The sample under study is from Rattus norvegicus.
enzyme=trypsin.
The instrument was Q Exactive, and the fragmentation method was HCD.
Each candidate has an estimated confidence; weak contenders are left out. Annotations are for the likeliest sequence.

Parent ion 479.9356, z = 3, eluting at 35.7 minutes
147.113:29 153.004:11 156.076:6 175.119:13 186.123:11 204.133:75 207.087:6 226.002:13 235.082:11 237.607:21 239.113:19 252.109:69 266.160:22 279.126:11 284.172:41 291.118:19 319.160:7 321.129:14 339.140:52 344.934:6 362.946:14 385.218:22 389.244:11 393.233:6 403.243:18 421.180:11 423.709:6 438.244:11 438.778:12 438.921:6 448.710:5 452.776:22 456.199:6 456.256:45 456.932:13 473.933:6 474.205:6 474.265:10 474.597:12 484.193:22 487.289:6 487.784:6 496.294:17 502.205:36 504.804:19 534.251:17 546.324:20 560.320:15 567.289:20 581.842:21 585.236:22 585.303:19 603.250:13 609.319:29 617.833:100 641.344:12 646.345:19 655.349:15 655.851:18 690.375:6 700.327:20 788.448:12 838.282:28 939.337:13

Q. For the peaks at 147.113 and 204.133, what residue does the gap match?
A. The separation is 57.020, consistent with glycine (G) at residue mass 57.021.

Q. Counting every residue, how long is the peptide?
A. Residues: 13.

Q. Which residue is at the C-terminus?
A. That is lysine (K).

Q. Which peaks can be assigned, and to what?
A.
y_1: 147.11
y_2-H2O: 186.12
y_2: 204.13
y_3: 319.16
b_3-NH3: 393.23
b_7++: 403.24
b_8++: 452.78
prec-H2O+++: 473.93
b_9-H2O++: 487.29
b_9++: 496.29
y_5: 534.25
b_10++: 560.32
b_11-NH3++: 609.32
b_11++: 617.83
y_12++: 641.34
b_12++: 646.35
b_7-NH3: 788.45

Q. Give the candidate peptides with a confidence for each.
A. RPRPLNAVSQDGK
Conf.: 0.99

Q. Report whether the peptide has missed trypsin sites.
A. No missed sites.

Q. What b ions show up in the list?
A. b7, b8, b9, b10, b11 and b12.

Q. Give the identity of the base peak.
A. The peak at m/z 617.833 is the ion b_11++, which here means the first 11 residues (RPRPLNAVSQD), charge 2+.

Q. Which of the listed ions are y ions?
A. y1, y2, y3, y5 and y12.